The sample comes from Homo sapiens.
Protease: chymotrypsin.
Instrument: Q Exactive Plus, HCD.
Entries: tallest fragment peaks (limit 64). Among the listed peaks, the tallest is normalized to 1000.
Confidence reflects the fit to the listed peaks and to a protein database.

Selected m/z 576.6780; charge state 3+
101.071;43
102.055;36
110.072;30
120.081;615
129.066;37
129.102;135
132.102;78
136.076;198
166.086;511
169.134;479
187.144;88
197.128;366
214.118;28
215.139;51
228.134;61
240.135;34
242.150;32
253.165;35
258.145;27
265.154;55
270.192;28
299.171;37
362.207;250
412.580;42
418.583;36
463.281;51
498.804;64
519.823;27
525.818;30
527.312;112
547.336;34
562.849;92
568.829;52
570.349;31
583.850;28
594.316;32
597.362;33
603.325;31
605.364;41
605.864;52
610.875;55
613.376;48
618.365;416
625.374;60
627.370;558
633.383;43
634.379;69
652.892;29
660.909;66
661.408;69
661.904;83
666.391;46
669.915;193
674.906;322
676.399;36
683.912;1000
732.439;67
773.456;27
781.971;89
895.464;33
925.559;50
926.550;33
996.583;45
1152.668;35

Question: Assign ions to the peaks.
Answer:
ion	m/z
b13^2	683.912
Imm-F	120.081
b12^2	627.370
y1	166.086
internal-PV-28	169.134
b12-18^2	618.365
internal-PV	197.128
b13-18^2	674.906
y3	362.207
b10^2	527.312
b15^2	781.971
internal-TL-28	187.144
y7	732.439
b9^2	498.804
internal-VAG	228.134
y2	265.154
internal-TL	215.139
b8^2	463.281
b8	925.559
b9	996.583
internal-AG-28	101.071
internal-AG	129.066
b2-17	253.165
internal-GVT-18	240.135
b2	270.192
internal-NV	214.118
internal-GVT	258.145
b15-17^2	773.456

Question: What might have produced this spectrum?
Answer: {"IRAKKDNVAGVTLPVF": "near certain, 99%"}